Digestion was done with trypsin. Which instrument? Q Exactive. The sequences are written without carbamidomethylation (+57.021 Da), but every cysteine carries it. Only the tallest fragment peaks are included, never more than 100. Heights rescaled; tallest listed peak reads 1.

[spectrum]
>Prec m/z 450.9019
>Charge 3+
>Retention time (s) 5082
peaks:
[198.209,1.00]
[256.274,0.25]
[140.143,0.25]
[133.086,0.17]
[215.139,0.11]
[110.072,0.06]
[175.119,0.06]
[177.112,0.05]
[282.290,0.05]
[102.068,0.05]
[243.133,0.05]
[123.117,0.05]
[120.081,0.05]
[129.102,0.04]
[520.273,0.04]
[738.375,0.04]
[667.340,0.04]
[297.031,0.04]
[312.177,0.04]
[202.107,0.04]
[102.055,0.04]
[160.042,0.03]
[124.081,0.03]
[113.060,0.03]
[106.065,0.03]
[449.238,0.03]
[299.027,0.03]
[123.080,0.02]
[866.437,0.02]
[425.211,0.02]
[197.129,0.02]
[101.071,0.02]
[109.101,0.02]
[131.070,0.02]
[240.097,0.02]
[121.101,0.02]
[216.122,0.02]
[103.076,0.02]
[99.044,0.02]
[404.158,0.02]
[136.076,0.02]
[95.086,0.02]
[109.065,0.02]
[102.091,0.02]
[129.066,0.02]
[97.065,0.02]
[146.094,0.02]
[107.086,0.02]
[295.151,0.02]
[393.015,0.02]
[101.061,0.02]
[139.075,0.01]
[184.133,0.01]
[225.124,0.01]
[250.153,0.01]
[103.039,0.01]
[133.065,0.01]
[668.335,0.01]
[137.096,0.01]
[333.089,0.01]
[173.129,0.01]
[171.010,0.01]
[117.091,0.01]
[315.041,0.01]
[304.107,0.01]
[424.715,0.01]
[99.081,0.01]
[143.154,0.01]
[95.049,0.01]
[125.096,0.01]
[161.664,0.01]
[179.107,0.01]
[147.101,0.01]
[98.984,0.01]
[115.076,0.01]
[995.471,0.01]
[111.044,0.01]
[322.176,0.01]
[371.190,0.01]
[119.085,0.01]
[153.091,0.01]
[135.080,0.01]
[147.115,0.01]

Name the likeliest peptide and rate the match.
LELEQAFAHHR
Estimated probability: 0.99
Other possibilities: none

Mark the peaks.
101.071 = Imm-Q, 102.055 = Imm-E, 110.072 = Imm-H, 120.081 = Imm-F, 175.119 = y1, 215.139 = a2, 225.124 = y3++, 243.133 = b2, 295.151 = y2-NH3, 312.177 = y2, 425.211 = y7-NH3++, 449.238 = y3, 520.273 = y4, 667.340 = y5, 738.375 = y6, 866.437 = y7, 995.471 = y8

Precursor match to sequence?
With a calculated m/z of 450.9020, the error comes to -0.1 ppm.